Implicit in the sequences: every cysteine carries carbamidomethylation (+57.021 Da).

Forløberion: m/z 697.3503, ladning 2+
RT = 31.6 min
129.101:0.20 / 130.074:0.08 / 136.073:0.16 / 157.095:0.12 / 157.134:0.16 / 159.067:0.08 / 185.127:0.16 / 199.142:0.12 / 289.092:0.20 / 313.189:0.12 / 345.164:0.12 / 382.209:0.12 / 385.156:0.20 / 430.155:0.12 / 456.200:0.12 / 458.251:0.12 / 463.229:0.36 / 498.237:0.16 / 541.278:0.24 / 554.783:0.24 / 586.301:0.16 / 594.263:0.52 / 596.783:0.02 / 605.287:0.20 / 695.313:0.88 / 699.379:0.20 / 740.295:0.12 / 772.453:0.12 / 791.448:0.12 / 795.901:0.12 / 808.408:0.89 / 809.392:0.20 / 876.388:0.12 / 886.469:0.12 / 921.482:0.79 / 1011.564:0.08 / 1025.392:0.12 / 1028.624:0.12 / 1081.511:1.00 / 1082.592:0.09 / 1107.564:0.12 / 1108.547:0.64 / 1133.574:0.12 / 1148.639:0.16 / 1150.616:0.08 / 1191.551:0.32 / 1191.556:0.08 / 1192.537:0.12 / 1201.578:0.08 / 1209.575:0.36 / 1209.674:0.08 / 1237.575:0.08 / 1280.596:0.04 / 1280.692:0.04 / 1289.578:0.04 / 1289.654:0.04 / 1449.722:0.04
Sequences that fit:
- ALQCLLTMSNSR - 99%
PTMs: only the fixed ones
Theoretical neutral mass: 1392.6854 Da
Error: +0.5 ppm
Matched intensity: 54%
Bonds covered: 7 of 11
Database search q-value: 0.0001
Protein: Nuclear distribution protein like (CEY00_Acc18788, A0A2R6QII0)
Location: 891-902
Protein's organism: Actinidia chinensis
Observed mass: 1392.686 Da
Residues whose order the peaks leave open: A1-L2, S9-R12
Identified fragments:
463.229: y4
594.263: y5
695.313: y6
808.408: y7
921.482: y8
1081.511: y9
1209.575: y10
605.287: y10 2+
185.127: b2
313.189: b3
586.301: b5
699.379: b6
1191.556: y10-H2O
1192.537: y10-NH3
596.783: y10-NH3 2+
456.200: b4-NH3
1201.578: b11-H2O
157.134: a2

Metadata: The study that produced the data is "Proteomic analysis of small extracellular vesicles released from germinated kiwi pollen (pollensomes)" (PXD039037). The analysed material came from Actinidia chinensis. Sample conditions: material: extracellular vesicles from pollen; treatment: germinated pollen; medium: germination medium (10% sucrose, boric acid, calcium nitrate). The protein sample was treated with trypsin for digestion. Data acquired on TripleTOF 6600.